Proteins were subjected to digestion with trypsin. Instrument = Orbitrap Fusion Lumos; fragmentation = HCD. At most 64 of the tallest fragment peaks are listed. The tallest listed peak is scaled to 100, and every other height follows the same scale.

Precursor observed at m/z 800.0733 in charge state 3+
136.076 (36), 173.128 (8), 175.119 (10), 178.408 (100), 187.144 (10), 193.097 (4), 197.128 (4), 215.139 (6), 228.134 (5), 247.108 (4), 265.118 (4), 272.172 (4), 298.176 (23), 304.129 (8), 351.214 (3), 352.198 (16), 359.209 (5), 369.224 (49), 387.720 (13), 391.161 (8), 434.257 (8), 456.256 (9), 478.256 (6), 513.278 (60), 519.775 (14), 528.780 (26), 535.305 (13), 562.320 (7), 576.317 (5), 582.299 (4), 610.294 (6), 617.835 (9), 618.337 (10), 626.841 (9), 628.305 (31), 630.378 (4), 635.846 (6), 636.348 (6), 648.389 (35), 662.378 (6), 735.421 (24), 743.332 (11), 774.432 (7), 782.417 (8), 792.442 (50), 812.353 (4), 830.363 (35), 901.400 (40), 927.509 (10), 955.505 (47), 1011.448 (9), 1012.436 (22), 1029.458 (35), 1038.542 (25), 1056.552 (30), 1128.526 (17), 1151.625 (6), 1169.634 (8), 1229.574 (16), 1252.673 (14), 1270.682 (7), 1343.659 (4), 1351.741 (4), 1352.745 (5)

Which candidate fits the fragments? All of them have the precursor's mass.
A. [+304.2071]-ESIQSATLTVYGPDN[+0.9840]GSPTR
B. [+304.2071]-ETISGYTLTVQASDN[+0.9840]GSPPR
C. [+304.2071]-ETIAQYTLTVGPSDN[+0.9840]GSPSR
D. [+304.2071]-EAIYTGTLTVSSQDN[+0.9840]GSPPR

Pick B, [+304.2071]-ETISGYTLTVQASDN[+0.9840]GSPPR. Matched b and y ion counts: 3 for A, 21 for B, 5 for C and 8 for D.

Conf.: near certain
Annotation: 136.076 is immonium Y | 175.119 is y1 | 187.144 is internal TI-CO | 197.128 is internal TI-H2O | 215.139 is internal TI | 228.134 is internal VQ | 247.108 is internal YT-H2O | 265.118 is internal YT | 272.172 is y2 | 351.214 is y3-H2O | 352.198 is y3-NH3 | 369.224 is y3 | 434.257 is b1 | 456.256 is y4 | 513.278 is y5 | 535.305 is b2 | 610.294 is y6-H2O | 628.305 is y6 | 630.378 is b3-H2O | 648.389 is b3 | 735.421 is b4 | 743.332 is y7 | 774.432 is b5-H2O | 792.442 is b5 | 812.353 is y8-H2O | 830.363 is y8 | 901.400 is y9 | 927.509 is a6 | 955.505 is b6 | 1011.448 is y10-H2O | 1012.436 is y10-NH3 | 1029.458 is y10 | 1038.542 is b7-H2O | 1056.552 is b7 | 1128.526 is y11 | 1151.625 is b8-H2O | 1169.634 is b8 | 1229.574 is y12 | 1252.673 is b9-H2O | 1270.682 is b9 | 1351.741 is b10-H2O | 1352.745 is b10-H2O isotope